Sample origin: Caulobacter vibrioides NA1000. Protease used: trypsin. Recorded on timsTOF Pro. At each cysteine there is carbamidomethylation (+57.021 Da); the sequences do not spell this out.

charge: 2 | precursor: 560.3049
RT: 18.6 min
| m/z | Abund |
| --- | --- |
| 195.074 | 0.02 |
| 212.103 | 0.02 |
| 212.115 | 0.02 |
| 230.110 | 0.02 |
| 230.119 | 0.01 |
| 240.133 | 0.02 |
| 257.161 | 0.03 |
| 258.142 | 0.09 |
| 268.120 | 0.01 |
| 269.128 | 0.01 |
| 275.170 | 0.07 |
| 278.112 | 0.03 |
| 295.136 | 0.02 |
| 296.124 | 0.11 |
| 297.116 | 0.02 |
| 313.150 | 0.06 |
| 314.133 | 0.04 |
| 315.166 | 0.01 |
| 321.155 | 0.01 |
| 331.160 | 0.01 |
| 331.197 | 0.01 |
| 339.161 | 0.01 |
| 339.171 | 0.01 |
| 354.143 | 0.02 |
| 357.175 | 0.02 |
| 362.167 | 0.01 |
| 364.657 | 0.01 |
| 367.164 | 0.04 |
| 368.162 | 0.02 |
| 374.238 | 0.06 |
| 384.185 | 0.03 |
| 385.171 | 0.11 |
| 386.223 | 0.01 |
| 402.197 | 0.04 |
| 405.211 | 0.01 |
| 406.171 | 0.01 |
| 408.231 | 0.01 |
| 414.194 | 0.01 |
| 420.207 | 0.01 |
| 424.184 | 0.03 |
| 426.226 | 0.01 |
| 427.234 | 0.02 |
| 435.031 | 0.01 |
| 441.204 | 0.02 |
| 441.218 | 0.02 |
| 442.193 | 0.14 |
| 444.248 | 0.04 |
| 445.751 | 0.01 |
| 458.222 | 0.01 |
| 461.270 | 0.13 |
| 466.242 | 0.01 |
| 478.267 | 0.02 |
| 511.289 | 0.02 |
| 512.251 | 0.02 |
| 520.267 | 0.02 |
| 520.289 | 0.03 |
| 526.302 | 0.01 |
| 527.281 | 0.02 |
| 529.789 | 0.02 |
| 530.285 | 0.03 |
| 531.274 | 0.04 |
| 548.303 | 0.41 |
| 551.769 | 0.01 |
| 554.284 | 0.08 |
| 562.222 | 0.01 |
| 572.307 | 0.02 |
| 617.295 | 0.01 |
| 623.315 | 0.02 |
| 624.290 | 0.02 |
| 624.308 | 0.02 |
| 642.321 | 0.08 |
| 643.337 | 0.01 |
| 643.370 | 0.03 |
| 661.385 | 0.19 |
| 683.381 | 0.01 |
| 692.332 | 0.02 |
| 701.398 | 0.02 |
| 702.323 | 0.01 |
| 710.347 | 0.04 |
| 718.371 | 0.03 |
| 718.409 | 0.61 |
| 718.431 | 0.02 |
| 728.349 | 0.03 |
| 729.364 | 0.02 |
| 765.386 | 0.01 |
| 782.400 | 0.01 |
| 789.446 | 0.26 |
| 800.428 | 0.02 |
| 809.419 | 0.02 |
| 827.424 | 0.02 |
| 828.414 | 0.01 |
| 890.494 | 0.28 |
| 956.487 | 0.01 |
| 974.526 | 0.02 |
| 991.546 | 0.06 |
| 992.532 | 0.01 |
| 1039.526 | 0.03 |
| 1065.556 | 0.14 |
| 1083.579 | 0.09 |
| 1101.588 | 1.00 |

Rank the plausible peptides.
QTTAGLSSVQK
Posterior probability: 0.99

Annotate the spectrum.
212.103 [b2-H2O], 230.110 [b2], 257.161 [y2-H2O], 258.142 [y2-NH3], 275.170 [y2], 313.150 [b3-H2O], 314.133 [b3-NH3], 315.166 [SVQ internal], 331.160 [b3], 331.197 [y6 2+], 374.238 [y3], 384.185 [b4-H2O], 385.171 [b4-NH3], 386.223 [y8-H2O 2+], 402.197 [b4], 441.204 [b5-H2O], 442.193 [b5-NH3], 444.248 [y4-NH3], 445.751 [y9 2+], 461.270 [y4], 530.285 [y5-H2O], 531.274 [y5-NH3], 548.303 [y5], 554.284 [b6-H2O], 572.307 [b6], 643.370 [y6-H2O], 661.385 [y6], 718.409 [y7], 728.349 [b8-H2O], 789.446 [y8], 827.424 [b9-H2O], 828.414 [b9-NH3], 890.494 [y9], 974.526 [y10-NH3], 991.546 [y10]

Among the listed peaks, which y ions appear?
y2, y3, y4, y5, y6, y7, y8, y9 and y10.

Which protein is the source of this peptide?
Phospho-N-acetylmuramoyl-pentapeptide-transferase (mraY, B8H097), residues 128 to 138.